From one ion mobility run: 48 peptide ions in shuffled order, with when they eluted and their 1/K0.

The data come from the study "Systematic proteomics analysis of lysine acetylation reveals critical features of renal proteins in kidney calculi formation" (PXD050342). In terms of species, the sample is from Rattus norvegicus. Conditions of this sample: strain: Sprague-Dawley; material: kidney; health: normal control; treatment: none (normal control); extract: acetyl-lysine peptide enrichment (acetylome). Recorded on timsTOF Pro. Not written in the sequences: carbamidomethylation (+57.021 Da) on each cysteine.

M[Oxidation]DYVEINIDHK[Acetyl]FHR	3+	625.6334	34.0	0.875
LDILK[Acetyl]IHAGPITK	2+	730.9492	40.9	1.055
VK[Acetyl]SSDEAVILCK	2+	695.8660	24.9	0.999
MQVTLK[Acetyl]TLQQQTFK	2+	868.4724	43.1	1.117
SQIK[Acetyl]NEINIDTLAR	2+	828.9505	39.8	1.089
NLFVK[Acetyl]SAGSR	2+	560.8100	26.0	0.869
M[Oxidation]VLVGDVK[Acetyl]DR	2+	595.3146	23.7	0.928
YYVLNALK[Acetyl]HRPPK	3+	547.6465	27.8	0.843
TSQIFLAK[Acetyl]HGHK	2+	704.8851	14.6	1.039
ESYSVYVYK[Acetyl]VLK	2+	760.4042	48.5	1.096
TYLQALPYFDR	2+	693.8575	47.3	1.000
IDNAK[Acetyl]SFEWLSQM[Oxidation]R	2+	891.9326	42.9	1.132
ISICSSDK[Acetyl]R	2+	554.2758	15.0	0.874
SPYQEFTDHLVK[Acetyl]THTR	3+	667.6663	31.0	0.920
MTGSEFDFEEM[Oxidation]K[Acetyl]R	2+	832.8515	31.6	1.062
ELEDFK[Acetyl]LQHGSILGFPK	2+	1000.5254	48.8	1.238
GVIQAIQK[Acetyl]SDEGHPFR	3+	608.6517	32.2	0.883
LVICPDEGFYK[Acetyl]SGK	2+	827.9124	38.3	1.094
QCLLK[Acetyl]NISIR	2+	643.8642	39.3	0.982
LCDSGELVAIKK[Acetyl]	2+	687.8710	31.4	0.992
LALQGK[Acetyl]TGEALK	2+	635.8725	27.0	0.976
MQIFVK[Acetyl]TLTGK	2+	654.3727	45.0	0.971
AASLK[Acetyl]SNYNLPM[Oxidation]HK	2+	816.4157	20.1	1.098
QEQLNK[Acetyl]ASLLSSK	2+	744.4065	31.9	1.038
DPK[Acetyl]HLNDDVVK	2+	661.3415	17.1	0.981
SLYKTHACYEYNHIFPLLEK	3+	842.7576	34.2	1.034
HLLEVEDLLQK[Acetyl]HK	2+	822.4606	41.0	1.164
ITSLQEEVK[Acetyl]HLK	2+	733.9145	30.7	1.063
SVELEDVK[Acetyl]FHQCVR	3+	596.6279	30.5	0.845
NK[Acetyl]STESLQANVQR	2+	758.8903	15.3	1.028
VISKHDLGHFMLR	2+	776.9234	23.3	1.057
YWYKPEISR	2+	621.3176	22.9	0.970
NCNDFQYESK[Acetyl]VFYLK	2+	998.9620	47.3	1.184
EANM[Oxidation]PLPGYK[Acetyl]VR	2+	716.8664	24.5	0.993
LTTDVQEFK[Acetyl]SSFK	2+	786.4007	41.8	1.048
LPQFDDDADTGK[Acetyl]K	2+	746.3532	24.7	1.020
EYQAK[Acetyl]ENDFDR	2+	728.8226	17.4	0.989
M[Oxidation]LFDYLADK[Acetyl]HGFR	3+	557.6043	44.8	0.852
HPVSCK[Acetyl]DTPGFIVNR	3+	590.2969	25.7	0.881
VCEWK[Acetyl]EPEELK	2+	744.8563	30.6	1.003
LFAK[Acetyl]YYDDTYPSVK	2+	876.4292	39.2	1.111
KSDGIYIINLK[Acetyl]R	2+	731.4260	37.7	1.029
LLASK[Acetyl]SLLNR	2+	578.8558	33.7	0.922
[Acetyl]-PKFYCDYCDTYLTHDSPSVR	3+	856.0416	36.3	1.054
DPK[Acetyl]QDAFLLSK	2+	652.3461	37.7	0.953
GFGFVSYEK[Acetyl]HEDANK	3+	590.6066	29.9	0.848
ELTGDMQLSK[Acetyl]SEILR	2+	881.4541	44.4	1.116
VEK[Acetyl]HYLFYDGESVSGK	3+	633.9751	32.4	0.906